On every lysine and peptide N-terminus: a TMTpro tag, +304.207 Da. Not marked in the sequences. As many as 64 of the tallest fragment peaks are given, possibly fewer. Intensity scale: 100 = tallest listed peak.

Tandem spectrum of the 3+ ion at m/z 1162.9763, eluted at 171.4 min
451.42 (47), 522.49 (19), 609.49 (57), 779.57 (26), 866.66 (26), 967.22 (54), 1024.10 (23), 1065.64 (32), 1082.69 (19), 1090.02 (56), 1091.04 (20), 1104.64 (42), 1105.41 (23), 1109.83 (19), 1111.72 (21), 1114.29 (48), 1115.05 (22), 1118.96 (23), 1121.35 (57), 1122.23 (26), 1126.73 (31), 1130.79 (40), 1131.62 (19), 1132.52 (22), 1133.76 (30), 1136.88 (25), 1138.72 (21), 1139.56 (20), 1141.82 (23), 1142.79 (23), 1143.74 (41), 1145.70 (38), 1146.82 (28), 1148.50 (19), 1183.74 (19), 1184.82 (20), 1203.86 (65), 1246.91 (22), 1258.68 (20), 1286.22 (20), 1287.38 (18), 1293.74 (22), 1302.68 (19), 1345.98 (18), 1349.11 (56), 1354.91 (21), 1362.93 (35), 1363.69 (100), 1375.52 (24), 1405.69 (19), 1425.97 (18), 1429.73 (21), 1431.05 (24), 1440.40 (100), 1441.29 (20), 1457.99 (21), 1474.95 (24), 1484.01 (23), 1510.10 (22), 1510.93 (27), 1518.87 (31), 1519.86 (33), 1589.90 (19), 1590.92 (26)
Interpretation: DVLEQIQQFLATQLIMQTSESGISAK
Confidence: very likely
Monoisotopic mass: 3485.8937 Da
Error: +3.8 ppm
Share of listed intensity explained: 32%
Neutral mass: 3485.907 Da
Residues whose order the peaks leave open: D1-E4, Q5-Q7, L10-A11, T12-Q17, G22-I23
Matched peaks: 451.42 [y1], 522.49 [y2], 609.49 [y3], 779.57 [y5], 866.66 [y6], 1082.69 [y8], 1130.79 [b7], 1131.62 [b7 M+1], 1143.74 [b17-H2O++], 1183.74 [y9], 1246.91 [b19++], 1258.68 [b8], 1293.74 [y10-H2O], 1345.98 [b21-H2O++], 1354.91 [b21++ or y22-H2O++], 1363.69 [y22++], 1405.69 [b9], 1431.05 [b23-H2O++], 1510.10 [b25-H2O++], 1518.87 [b10 or b25++], 1589.90 [b11]

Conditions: Species: Homo sapiens. Sample details: strain: HEK293T; material: cultured cells; extract: AHA-labelled newly synthesized proteins, streptavidin enrichment. The proteins were cleaved with trypsin. Instrument: Orbitrap Fusion Lumos; fragmentation: CID. Fragment m/z values are accurate only to about 0.5.